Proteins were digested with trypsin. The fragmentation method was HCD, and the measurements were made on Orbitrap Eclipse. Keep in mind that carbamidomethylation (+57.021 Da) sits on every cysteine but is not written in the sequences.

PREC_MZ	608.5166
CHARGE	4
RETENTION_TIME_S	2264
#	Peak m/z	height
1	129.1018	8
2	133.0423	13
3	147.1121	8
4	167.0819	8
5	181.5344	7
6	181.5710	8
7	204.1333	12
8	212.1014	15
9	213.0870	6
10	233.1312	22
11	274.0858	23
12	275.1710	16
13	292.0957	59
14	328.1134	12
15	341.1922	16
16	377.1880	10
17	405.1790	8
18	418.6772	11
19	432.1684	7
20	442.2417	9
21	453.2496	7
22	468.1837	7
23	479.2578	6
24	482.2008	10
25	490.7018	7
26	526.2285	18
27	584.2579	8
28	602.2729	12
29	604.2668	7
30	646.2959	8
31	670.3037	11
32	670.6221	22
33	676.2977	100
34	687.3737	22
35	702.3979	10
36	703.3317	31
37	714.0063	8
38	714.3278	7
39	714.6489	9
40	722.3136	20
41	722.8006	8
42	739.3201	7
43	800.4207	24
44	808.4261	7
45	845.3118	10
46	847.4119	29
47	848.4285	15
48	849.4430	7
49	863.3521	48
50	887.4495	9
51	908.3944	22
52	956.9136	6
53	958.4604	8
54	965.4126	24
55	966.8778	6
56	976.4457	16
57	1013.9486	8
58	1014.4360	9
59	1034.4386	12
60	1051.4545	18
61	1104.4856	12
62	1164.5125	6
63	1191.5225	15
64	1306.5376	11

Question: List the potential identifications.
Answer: GSM(ox)IPNGESVHDSGAICTCTHGK - 0.99

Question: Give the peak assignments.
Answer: y1 (147.1121), y2 (204.1333), y3 (341.1922), y4 (442.2417), y5 (602.2729), y6 (703.3317), y7 (863.3521), y8 (976.4457), y10 (1104.4856), y11 (1191.5225), y12 (1306.5376), y13²⁺ (722.3136), y17²⁺ (908.3944), y18²⁺ (965.4126), y19²⁺ (1013.9486), y19³⁺ (676.2977), b3 (292.0957), b4 (405.1790), y1-H2O (129.1018), y5-H2O (584.2579), y18-NH3²⁺ (956.9136), b3-H2O (274.0858), a4 (377.1880), p-NH3⁴⁺ (604.2668), internal PN (212.1014), immonium C(cam) (133.0423)

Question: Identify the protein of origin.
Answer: Mucin-5AC (MUC5AC, P98088), residues 767 to 789.

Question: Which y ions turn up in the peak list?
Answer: y1, y2, y3, y4, y5, y6, y7, y8, y10, y11, y12, y13, y17, y18 and y19.

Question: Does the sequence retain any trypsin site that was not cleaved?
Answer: Count: 0.